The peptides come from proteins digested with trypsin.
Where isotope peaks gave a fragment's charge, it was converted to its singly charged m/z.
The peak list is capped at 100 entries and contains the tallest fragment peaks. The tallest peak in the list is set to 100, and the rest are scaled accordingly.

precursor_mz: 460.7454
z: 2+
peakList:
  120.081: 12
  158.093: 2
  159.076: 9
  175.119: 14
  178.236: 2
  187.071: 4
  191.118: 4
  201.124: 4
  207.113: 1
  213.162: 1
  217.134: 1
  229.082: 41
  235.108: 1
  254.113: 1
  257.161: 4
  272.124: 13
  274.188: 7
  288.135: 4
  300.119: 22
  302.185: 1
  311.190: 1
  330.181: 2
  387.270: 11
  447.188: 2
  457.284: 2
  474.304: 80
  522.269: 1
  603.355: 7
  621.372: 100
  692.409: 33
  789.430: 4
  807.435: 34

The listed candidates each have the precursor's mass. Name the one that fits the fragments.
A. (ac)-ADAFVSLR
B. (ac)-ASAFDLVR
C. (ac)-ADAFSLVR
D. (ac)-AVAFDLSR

It's C: (ac)-ADAFSLVR. b and y ions that find a matching peak: 9 for A, 5 for B, 11 for C and 2 for D.

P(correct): 99%
Fragment matches:
- 621.372: y_5
- 474.304: y_4
- 229.082: b_2
- 807.435: y_7
- 692.409: y_6
- 300.119: b_3
- 175.119: y_1
- 272.124: a_3
- 120.081: immonium F
- 387.270: y_3
- 159.076: internal-DA-CO
- 274.188: y_2
- 257.161: y_2-NH3
- 187.071: internal-DA
- 789.430: y_7-H2O
- 201.124: internal-SL
- 447.188: b_4
- 158.093: y_1-NH3
- 207.113: internal-FS-CO
- 311.190: y_5^2
- 213.162: internal-LV
- 235.108: internal-FS
- 302.185: y_5-H2O^2